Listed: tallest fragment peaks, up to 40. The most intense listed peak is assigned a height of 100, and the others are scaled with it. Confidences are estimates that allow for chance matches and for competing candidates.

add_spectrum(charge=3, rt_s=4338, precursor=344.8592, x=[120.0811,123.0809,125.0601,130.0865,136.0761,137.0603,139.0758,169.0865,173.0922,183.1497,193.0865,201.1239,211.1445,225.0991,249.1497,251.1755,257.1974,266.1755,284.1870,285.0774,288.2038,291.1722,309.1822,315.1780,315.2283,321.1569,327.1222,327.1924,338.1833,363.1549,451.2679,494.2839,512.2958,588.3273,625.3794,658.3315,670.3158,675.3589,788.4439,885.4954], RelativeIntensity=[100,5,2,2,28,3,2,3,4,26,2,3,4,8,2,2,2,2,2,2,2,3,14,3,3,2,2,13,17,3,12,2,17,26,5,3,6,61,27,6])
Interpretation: FPISHIRY (99%)
Modifications: none
Calculated monoisotopic mass: 1031.5553 Da
Share of listed intensity explained: 75%
Cleavages seen: 6 of 7
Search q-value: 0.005
Assigned peaks:
- imm(F), 120.0811
- imm(Y), 136.0761
- internal PI-CO, 183.1497
- internal IS, 201.1239
- internal PI, 211.1445
- internal SH, 225.0991
- y2-NH3, 321.1569
- y2, 338.1833
- y3, 451.2679
- internal SHIR, 494.2839
- y4, 588.3273
- y5-NH3, 658.3315
- y5, 675.3589
- y6, 788.4439
- y7, 885.4954

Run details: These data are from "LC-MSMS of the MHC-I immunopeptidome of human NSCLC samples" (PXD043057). The biological source of the sample is Homo sapiens. The samples were not digested with a protease. Tandem mass spectra were obtained on orbitrap.